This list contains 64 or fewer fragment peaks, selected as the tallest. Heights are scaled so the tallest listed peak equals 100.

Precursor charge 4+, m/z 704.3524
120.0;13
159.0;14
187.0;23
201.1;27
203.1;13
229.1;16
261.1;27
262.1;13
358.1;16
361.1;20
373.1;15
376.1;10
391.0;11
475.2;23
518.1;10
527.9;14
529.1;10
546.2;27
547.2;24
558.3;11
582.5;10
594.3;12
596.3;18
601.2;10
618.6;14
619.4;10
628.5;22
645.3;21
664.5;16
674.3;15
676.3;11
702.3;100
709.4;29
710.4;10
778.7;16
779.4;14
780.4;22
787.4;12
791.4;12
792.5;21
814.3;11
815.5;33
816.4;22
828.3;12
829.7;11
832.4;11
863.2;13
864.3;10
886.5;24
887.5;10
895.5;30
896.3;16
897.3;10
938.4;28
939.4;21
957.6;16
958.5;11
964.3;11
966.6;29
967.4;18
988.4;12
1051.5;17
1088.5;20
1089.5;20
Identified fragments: y3 +GGK (261.1); y4 +D (376.1); y5 +V (475.2); y6 +A (546.2); y7 +V (645.3); y8 +G (702.3); y9 +L (815.5); y10 +A (886.5); y11 +A (957.6); y12 +M (1088.5); y13²⁺ +V (594.3); b7 (596.3); b8 +L (709.4); b10 +AD (895.5); b11 +A (966.6); b17²⁺ (814.3); b9 or y17²⁺ (780.4); b8 M+1 (710.4); y10 M+1 (887.5); b10 M+1 (896.3); y11 M+1 (958.5); b11 M+1 (967.4)
Sequences that fit:
  LPGEGAALADAC(+57.02)EAMVAVMAALGVAVDGGK (99%)
Mods: carbamidomethylation on C12
Precursor mass error: +1.5 ppm
Intensity explained: 45%
Bonds covered: 15 of 29
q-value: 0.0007
Protein: Phosphoribosylformylglycinamidine synthase (PFAS, O15067)
Location: 774-803
Protein's organism: Homo sapiens
Measured neutral mass: 2813.380 Da
Order not fixed by the main ion series: L1-A7, A9-D10, C12-A17, G28-K30

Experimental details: In terms of species, the sample is from Homo sapiens. Enzymatic digestion was performed using trypsin. Spectra were recorded on Orbitrap Eclipse using HCD fragmentation. Low-resolution MS/MS; allow 0.5 m/z on fragment masses.